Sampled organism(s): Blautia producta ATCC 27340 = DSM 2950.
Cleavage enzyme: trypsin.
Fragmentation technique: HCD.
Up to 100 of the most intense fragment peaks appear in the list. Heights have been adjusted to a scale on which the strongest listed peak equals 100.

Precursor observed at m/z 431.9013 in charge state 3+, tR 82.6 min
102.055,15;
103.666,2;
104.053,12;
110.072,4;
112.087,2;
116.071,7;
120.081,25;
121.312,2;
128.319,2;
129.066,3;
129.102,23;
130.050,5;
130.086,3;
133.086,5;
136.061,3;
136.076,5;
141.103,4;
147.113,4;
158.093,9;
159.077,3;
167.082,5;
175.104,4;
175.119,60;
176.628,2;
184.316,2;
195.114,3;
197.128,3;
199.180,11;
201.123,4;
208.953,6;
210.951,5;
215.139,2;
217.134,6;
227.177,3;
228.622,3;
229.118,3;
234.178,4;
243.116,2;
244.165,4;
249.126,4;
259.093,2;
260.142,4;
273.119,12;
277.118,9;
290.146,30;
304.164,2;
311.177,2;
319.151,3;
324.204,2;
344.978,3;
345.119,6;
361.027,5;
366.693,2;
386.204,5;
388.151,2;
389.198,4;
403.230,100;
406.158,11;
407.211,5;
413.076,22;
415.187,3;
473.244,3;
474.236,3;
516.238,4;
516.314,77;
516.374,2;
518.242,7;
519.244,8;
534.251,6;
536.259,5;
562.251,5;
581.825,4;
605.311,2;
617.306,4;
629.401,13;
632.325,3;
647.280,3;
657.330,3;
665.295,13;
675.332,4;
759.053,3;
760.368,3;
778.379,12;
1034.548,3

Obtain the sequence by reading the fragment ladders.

For precursor m/z 431.9013 and charge 3+: neutral mass 1292.682 Da.

The y-ion series, read from the C-terminus, with a start of 19.018 (water plus a proton):
y1 175.119: +156.101 = R
y2 290.146: +115.027 = D
y3 403.230: +113.084 = L/I
y4 516.314: +113.084 = L/I
y5 629.401: +113.087 = L/I
y 1034.548: +405.147 = unidentified residues
How far from the last y ion to MH+? 259.14 = maybe K + M; order not shown

The b series goes from the N-terminus, and its starting value is a proton (1.007):
b2 260.142: +259.135 = maybe K + M; order not shown
b3 407.211: +147.069 = F
b4 536.259: +129.048 = E
b5 665.295: +129.036 = E
b6 778.379: +113.084 = L/I

Result: [gap 259.135]FEELLLDR, incomplete where a mass is shown. Mass does not tell L from I, so L stands for either.

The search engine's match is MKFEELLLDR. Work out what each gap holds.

MK accounts for the 259.135 gap (calc. 259.135).
Calculated mass 1292.680 Da; observed 1292.682 Da.

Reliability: 99%
Assigned peaks: [(102.055, "E immonium"), (104.053, "M immonium"), (112.087, "R-NH3 immonium"), (120.081, "F immonium"), (158.093, "y1-NH3"), (175.119, "y1"), (199.180, "LL-CO internal"), (201.123, "LD-CO internal"), (227.177, "LL internal"), (229.118, "LD internal"), (243.116, "b2-NH3"), (249.126, "FE-CO internal"), (259.093, "EE internal"), (260.142, "b2"), (273.119, "y2-NH3"), (277.118, "FE internal"), (290.146, "y2"), (386.204, "y3-NH3"), (388.151, "FEE-H2O internal"), (389.198, "b3-H2O"), (403.230, "y3"), (406.158, "FEE internal"), (407.211, "b3"), (516.314, "y4"), (518.242, "b4-H2O"), (519.244, "FEEL internal"), (536.259, "b4"), (581.825, "y9^2+"), (629.401, "y5"), (647.280, "b5-H2O"), (665.295, "b5"), (760.368, "b6-H2O"), (778.379, "b6"), (1034.548, "y8")]